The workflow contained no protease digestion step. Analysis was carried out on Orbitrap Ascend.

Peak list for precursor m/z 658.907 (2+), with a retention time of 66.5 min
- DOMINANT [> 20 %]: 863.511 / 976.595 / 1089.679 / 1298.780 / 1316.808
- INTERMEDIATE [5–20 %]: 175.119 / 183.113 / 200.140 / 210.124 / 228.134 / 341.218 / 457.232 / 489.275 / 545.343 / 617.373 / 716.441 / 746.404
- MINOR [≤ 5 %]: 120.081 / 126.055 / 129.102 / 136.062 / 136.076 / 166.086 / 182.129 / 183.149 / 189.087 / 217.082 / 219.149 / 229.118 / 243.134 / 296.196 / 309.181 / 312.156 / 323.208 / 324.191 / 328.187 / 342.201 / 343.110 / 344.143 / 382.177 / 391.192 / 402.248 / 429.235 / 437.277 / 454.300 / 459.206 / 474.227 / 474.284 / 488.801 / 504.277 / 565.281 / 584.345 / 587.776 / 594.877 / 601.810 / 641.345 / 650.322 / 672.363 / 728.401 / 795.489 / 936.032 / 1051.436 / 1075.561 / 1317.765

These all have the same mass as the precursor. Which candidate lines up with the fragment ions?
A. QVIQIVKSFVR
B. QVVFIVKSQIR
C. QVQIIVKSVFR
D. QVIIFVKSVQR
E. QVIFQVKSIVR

Answer: D

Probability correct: 0.99
Peak labels:
120.081 → imm(F)
175.119 → y1
200.140 → a2
210.124 → b2-H2O
228.134 → b2
323.208 → b3-H2O
324.191 → b3-NH3
341.218 → b3
402.248 → y3
437.277 → b4-NH3
454.300 → b4
488.801 → y8^2+
489.275 → y4
545.343 → y9^2+
584.345 → b5-NH3
594.877 → y10^2+
617.373 → y5
716.441 → y6
863.511 → y7
976.595 → y8
1089.679 → y9
1316.808 → p